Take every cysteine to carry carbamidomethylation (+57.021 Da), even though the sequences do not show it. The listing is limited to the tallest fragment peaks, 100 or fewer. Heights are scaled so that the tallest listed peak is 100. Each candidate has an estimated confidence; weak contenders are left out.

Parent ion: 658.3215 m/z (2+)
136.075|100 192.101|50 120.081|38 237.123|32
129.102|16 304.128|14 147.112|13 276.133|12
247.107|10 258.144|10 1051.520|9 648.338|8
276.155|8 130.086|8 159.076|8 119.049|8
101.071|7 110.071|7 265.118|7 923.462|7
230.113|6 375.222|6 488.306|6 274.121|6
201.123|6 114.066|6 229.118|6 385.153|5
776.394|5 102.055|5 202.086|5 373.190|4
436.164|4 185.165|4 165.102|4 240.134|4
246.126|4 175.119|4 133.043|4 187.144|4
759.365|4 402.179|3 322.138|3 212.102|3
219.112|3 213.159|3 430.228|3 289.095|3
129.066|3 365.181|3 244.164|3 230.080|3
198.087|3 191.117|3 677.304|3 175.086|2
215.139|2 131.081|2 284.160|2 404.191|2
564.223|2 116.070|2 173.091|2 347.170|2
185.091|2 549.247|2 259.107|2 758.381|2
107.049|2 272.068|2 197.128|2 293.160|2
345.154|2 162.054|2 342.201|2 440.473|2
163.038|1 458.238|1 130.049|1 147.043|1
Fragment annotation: 147.112 = y1, 276.155 = y2, 375.222 = y3, 488.306 = y4, 648.338 = y5, 776.394 = y6, 923.462 = y7, 1051.520 = y9, 265.118 = b2, 322.138 = b3, 129.102 = y1-H2O, 130.086 = y1-NH3, 258.144 = y2-H2O, 758.381 = y6-H2O, 759.365 = y6-NH3, 247.107 = b2-H2O, 304.128 = b3-H2O, 237.123 = a2, 129.066 = GA internal, 131.081 = TG-CO internal, 159.076 = TG internal, 185.165 = LV-CO internal, 191.117 = AF-CO internal, 201.123 = VE-CO internal, 212.102 = TGA-H2O internal, 213.159 = LV internal, 219.112 = AF internal, 229.118 = VE internal, 230.113 = TGA internal, 246.126 = CL-CO internal, 274.121 = CL internal, 276.133 = FQ internal, 289.095 = QC internal, 342.201 = LVE internal, 347.170 = AFQ internal, 373.190 = CLV internal, 402.179 = QCL internal, 404.191 = GAFQ internal, 436.164 = FQC internal, 549.247 = FQCL internal, 101.071 = imm. Q, 102.055 = imm. E, 120.081 = imm. F, 133.043 = imm. C(cam), 136.075 = imm. Y
Candidate peptides:
#1 YTGAFQCLVEK [0.99]
Error: +0.5 ppm | Intensity explained: 74% | Neutral mass: 1314.628 Da | Order not fixed by the main ion series: Y1-T2

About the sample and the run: The sample was taken from Rattus norvegicus. Sample conditions: method: nanoLC-MS/MS, data-dependent acquisition, label-free. Protease used: trypsin.